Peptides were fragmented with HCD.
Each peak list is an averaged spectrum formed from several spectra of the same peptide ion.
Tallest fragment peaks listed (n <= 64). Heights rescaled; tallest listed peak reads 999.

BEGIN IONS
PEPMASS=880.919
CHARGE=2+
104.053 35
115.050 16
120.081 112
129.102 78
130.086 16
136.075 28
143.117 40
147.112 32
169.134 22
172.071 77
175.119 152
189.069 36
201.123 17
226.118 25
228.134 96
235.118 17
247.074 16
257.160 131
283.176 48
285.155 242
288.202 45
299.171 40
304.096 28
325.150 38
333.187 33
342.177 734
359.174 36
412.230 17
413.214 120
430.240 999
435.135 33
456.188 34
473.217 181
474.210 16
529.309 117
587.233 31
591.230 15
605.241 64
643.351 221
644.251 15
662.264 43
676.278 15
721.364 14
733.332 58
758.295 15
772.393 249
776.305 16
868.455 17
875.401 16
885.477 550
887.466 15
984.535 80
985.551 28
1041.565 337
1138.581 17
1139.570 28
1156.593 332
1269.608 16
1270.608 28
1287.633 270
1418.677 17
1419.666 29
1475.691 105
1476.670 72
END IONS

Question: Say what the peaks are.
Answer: y1 +R = 175.119, y3 +SA = 333.187, y4 +P = 430.240, y5 +V = 529.309, y6 +N = 643.351, y7 +E = 772.393, y8 +L = 885.477, y10 +GV = 1041.565, y11 +D = 1156.593, y12 +M = 1287.633, b4 = 299.171, b6 +M(+43.99)M = 605.241, y4-H2O = 412.230, y4-NH3 = 413.214, y8-NH3 = 868.455, y11-H2O = 1138.581, y11-NH3 = 1139.570, y12-NH3 = 1270.608, b5-H2O = 456.188, b6-H2O = 587.233, internal-GLG = 228.134, internal-MD = 247.074, internal-MDG = 304.096, imm M = 104.053

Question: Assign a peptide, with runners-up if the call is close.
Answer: AGLGM(+43.99)MDGVLENVPSAR
Certainty: 99%

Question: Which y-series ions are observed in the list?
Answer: y1, y3, y4, y5, y6, y7, y8, y10, y11 and y12.

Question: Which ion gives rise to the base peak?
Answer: Peak at m/z 430.240, assigned y4: the last 4 residues (PSAR), charge 1+.